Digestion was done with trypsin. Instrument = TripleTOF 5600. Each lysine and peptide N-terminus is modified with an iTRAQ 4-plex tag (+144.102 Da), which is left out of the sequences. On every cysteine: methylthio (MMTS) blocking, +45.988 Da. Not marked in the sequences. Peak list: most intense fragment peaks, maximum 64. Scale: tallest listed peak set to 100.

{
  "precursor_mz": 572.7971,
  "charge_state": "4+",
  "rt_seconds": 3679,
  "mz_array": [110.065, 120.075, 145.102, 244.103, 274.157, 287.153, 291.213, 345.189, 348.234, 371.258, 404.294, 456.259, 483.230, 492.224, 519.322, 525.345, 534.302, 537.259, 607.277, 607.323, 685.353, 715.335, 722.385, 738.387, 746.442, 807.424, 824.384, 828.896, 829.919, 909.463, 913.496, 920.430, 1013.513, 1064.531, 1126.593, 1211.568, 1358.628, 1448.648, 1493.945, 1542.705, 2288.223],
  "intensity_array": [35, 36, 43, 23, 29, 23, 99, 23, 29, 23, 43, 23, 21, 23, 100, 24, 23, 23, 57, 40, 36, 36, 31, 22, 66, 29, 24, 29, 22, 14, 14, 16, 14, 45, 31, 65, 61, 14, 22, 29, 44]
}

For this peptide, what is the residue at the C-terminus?
Lysine (K)

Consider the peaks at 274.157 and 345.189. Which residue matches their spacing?
Difference 71.032, in line with alanine (A) (residue mass 71.037).

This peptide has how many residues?
It contains 17 residues.

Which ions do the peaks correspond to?
y1 291.213, y2 404.294, y3 519.322, y5 746.442, b1 274.157, b2 345.189, b4 607.277, b8 1064.531, b9 1211.568, b11 2+ 715.335, b12 1542.705, b13 2+ 828.896

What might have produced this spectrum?
EAFDFRPGM(ox)M(ox)AINLDLK
Estimated confidence: 98%

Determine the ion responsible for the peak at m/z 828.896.
The ion observed at m/z 828.896 is b13 2+. It represents the first 13 residues (EAFDFRPGMMAIN), charge 2+.